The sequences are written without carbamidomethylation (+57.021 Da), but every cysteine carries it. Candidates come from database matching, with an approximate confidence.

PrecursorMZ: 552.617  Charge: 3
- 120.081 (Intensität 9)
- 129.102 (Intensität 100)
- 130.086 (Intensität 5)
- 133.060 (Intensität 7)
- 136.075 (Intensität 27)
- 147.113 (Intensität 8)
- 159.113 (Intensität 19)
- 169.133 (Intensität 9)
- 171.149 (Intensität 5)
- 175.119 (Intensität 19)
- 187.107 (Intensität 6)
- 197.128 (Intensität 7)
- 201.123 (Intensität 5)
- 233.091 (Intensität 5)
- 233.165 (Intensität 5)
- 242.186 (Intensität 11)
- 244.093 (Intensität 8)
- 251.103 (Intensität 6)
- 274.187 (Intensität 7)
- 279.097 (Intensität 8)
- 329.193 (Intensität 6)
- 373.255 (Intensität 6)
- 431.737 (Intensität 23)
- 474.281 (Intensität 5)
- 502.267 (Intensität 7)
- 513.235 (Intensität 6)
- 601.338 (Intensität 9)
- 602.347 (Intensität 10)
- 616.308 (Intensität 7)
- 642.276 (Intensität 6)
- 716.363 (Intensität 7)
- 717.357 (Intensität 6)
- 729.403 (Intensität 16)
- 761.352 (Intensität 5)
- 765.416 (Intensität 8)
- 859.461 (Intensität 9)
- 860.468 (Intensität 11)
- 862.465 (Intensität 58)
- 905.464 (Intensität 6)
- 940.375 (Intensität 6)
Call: SVPVSNDEVNNQVVR
Reliability: strong, 90%
Modified residues: none
Chemical formula: C68H114N22O26
Calculated mass: 1654.8275 Da
Explained intensity: 15%
Bond coverage: 5 of 14
Source protein: serine--tRNA ligase (TGGT1_251690, S7WG10)
Observed mass: 1654.829 Da
Order not fixed by the main ion series: S1-V2, P3-V9, N10-Q12
What each peak is: 175.119 y1, 274.187 y2, 373.255 y3, 729.403 y6, 187.107 b2, 159.113 a2

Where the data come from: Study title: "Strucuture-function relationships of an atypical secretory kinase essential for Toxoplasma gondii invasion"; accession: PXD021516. Sample: Toxoplasma gondii GT1. Enzyme: trypsin. The spectra were recorded on Q Exactive Plus.